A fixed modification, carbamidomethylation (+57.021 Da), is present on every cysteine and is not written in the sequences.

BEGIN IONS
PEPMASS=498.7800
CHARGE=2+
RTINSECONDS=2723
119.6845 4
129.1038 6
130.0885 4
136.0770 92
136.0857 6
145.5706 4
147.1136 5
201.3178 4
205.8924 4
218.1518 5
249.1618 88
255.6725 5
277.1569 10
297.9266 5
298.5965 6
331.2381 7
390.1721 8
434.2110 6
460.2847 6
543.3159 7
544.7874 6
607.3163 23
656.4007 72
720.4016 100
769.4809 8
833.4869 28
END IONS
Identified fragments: 147.11 = y1; 218.15 = y2; 331.24 = y3; 460.28 = y4; 607.32 = y5; 720.40 = y6; 833.49 = y7; 277.16 = b2; 129.10 = y1-H2O; 130.09 = y1-NH3; 543.32 = y5-CH4SO; 656.40 = y6-CH4SO; 249.16 = a2; 390.17 = int. LM[Oxidation]E; 136.08 = imm Y
Peptide call: YLLM[Oxidation]ELAK
Certainty: high
Also possible: n/a
Theoretical neutral mass: 995.5362 Da | Error: +9.3 ppm | Explained intensity: 89% | Backbone bonds with an ion: 7 of 7 | Protein: Monoglyceride lipase (MGLL, Q99685) | Location: 248-255 | Protein's organism: Homo sapiens | Order not shown by the fragments: none

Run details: The material is from Homo sapiens. How were the ions fragmented? By HCD.